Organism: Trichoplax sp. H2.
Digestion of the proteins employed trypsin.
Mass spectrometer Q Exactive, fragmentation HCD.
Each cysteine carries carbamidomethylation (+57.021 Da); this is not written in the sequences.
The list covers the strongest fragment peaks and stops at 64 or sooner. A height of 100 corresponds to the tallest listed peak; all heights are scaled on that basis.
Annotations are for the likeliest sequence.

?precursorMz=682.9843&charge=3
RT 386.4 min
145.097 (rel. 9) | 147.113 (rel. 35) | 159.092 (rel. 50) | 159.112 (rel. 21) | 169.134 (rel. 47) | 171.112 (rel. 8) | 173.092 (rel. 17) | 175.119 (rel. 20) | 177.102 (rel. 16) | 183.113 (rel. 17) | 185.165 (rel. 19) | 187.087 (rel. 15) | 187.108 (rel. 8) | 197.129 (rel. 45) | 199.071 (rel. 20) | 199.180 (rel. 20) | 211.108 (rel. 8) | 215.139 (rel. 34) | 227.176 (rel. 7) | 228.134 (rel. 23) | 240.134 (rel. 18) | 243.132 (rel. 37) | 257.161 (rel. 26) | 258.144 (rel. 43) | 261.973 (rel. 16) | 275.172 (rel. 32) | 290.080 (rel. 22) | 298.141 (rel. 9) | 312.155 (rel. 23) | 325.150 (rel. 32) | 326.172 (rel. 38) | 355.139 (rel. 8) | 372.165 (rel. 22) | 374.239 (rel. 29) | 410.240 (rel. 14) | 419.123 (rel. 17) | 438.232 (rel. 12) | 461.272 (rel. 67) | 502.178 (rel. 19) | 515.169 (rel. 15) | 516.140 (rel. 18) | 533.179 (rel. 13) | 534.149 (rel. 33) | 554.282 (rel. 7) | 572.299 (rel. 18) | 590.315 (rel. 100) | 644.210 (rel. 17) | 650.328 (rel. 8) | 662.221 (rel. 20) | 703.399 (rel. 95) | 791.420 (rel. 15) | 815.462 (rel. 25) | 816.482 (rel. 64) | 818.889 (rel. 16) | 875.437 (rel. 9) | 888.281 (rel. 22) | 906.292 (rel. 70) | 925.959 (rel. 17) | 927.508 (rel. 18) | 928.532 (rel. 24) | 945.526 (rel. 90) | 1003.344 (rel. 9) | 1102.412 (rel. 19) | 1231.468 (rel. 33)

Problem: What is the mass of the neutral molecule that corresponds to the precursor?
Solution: Computed: 2045.931 Da. Method: (m/z − 1.00728) × 3.

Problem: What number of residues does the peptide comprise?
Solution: 17 residues long.

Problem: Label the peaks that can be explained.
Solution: y1 +K 147.113; y2 +Q 275.172; y3 +V 374.239; y4 +S 461.272; y5 +E 590.315; y6 +L 703.399; y7 +I 816.482; y8 +E 945.526; b4 533.179; b5 +E 662.221; b7 +ED 906.292; b8 +P 1003.344; b9 +V 1102.412; b10 +E 1231.468; y2-H2O 257.161; y2-NH3 258.144; y5-H2O 572.299; y8-H2O 927.508; b3-H2O 355.139; b4-H2O 515.169; b5-H2O 644.210; b7-H2O 888.281; internal SV-CO 159.112; internal PV-CO 169.134; internal SV 187.108; internal PV 197.129; internal IL-CO 199.180; internal EI-CO 215.139; internal IL 227.176; internal VQ 228.134; internal EI 243.132; internal CE 290.080; internal DPV 312.155; internal PVE 326.172; internal CEE 419.123; internal CEED 534.149; imm(W) 159.092

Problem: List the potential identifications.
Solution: EGWCEEDPVEILESVQK [very high]